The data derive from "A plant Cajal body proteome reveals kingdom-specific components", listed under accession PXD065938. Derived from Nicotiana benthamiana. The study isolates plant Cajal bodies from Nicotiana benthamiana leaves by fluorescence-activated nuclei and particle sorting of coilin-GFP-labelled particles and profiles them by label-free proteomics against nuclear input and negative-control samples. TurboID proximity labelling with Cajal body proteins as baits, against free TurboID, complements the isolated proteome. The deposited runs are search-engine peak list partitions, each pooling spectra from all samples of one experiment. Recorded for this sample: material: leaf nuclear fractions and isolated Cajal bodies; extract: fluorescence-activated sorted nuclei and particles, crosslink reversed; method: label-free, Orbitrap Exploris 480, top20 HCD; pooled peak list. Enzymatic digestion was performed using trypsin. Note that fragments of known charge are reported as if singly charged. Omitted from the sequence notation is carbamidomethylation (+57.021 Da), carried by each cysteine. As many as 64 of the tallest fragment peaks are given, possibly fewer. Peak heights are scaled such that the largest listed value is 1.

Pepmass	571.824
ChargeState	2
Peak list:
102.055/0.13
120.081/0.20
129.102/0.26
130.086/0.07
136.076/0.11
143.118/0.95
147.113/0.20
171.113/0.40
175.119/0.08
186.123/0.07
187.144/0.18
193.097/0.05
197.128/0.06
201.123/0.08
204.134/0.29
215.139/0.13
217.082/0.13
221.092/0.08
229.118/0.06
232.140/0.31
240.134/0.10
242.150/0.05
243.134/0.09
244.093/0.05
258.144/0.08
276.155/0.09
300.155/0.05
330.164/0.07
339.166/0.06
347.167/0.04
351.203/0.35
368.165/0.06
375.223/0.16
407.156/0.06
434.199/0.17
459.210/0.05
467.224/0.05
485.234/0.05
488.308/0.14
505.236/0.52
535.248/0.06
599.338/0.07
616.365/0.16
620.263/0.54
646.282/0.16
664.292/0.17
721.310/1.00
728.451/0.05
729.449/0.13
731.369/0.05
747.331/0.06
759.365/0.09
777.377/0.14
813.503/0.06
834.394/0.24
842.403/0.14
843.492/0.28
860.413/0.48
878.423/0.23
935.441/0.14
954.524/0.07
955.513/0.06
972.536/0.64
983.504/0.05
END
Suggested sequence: AVENLQIVEK
Certainty: 99%
Not ruled out: none in contention
Chemical formula: C50H87N13O17; Intensity explained: 36%; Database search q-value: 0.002; Cleavage: one end was not made by the enzyme; Order not shown by the fragments: A1-V2
Fragment assignments: 102.055 -> immonium E, 129.102 -> y1-H2O, 130.086 -> y1-NH3, 143.118 -> a2, 147.113 -> y1, 171.113 -> b2, 258.144 -> y2-H2O, 276.155 -> y2, 300.155 -> b3, 375.223 -> y3, 485.234 -> ENLQ internal, 488.308 -> y4, 599.338 -> y5-NH3, 616.365 -> y5, 729.449 -> y6, 843.492 -> y7, 954.524 -> y8-H2O, 955.513 -> y8-NH3, 972.536 -> y8